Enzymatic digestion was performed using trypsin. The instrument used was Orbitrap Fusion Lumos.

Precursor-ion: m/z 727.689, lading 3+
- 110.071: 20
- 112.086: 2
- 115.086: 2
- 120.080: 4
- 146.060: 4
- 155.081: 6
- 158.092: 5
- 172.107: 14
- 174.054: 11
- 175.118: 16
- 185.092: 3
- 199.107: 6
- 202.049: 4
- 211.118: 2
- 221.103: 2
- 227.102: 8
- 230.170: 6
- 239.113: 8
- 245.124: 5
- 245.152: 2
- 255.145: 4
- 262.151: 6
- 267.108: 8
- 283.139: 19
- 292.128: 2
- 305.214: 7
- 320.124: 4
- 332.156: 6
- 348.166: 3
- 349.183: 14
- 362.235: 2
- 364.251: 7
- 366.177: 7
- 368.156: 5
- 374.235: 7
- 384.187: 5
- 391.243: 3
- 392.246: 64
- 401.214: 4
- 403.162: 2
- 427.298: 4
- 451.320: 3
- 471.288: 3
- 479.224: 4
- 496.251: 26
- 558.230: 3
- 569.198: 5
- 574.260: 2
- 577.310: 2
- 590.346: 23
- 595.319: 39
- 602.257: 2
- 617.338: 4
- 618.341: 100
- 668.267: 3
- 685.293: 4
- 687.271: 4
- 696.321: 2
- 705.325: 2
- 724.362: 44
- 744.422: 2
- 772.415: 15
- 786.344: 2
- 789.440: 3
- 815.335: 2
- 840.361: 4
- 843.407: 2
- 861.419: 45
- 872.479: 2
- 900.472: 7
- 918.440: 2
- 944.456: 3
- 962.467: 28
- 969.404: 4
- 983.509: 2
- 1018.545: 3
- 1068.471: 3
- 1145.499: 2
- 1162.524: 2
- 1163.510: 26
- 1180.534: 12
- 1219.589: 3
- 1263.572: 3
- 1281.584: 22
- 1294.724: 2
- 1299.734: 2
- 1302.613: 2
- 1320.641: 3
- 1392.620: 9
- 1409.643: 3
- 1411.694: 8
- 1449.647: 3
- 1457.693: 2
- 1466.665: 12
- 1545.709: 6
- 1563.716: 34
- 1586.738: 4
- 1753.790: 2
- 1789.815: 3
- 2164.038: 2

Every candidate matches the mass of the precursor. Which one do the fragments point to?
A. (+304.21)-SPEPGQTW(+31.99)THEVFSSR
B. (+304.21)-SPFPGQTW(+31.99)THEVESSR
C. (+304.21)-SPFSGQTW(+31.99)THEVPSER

Choose A, (+304.21)-SPEPGQTW(+31.99)THEVFSSR. Per candidate, the matched b and y ions number 24 for A, 11 for B and 4 for C.

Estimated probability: 90%
Ions assigned: 618.341 is b3, 392.246 is b1, 861.419 is y7, 724.362 is y6, 595.319 is y5, 1563.716 is y13, 962.467 is y8, 496.251 is y4, 1163.510 is y9-NH3, 590.346 is a3, 1281.584 is y10, 110.071 is imm(H), 283.139 is int PGQ, 175.118 is y1, 772.415 is b5, 349.183 is y3, 1466.665 is y12, 1180.534 is y9, 1392.620 is y11-NH3, 239.113 is int TH, 227.102 is int PE, 267.108 is int HE, 364.251 is a1, 366.177 is int HEV, 900.472 is b6, 305.214 is intact tag, 332.156 is y3-NH3, 155.081 is int PG, 1545.709 is y13-H2O, 262.151 is y2, 199.107 is int PE-CO, 245.124 is y2-NH3, 158.092 is y1-NH3, 368.156 is int THE, 384.187 is int PGQT, 1586.738 is b11, 320.124 is int TW(+31.99), 479.224 is y4-NH3, 120.080 is imm(F), 1263.572 is y10-H2O, 1219.589 is b8, 348.166 is int HEV-H2O, 1409.643 is y11, 471.288 is b2-H2O, 1789.815 is y15, 944.456 is y8-H2O, 1449.647 is y12-NH3, 558.230 is int TW(+31.99)TH, 1320.641 is b9, 872.479 is a6, 602.257 is int PGQTW(+31.99), 211.118 is int TH-CO, 843.407 is b12(2+), 577.310 is y5-H2O, 696.321 is y11-H2O(2+), 983.509 is b7-H2O, 1457.693 is b10, 221.103 is int TH-H2O, 292.128 is int TW(+31.99)-CO, 112.086 is imm(R-NH3), 744.422 is a5, 705.325 is y11(2+), 1162.524 is y9-H2O